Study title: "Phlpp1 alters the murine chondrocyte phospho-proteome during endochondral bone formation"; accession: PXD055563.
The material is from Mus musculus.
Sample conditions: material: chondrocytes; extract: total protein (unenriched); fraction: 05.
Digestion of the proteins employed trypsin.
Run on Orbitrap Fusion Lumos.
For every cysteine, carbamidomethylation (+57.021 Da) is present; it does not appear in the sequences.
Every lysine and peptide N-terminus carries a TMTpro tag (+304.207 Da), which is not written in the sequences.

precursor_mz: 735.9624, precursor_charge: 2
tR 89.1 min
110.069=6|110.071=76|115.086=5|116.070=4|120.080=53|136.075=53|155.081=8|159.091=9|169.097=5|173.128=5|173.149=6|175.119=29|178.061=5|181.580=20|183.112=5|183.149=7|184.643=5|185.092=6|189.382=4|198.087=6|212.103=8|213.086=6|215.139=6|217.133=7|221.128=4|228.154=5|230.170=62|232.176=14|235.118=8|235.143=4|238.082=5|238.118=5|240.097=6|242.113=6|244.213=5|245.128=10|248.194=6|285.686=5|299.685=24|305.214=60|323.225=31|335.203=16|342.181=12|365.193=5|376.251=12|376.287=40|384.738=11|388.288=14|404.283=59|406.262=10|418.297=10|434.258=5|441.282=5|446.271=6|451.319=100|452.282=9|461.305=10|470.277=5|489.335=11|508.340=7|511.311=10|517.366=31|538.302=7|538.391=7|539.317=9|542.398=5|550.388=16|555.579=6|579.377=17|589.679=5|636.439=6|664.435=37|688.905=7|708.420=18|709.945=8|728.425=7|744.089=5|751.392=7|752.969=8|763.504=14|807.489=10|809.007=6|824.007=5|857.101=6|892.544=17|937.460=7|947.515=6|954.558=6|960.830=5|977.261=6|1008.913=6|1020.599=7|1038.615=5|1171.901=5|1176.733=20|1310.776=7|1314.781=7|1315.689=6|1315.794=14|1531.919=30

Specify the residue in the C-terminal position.
The residue is lysine (K).

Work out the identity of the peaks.
451.319 y1; 305.214 intact tag; 404.283 b1; 120.080 F immonium; 376.287 a1; 664.435 b3; 517.366 b2; 708.420 y3; 579.377 y2; 892.544 b5; 763.504 b4; 807.489 y4; 1020.599 b6; 636.439 a3; 954.558 y5

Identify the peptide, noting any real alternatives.
VLFVEQK
Conf.: almost certain
Other possibilities: -

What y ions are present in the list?
y1, y2, y3, y4 and y5.

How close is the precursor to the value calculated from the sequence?
A theoretical m/z of 735.9624 puts the error at 0.0 ppm.

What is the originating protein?
Large ribosomal subunit protein bL33m (Mrpl33, Q9CQP0), residues 54 to 60 (not unique: other genes encoding it, 1).

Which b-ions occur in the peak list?
b1, b2, b3, b4, b5 and b6.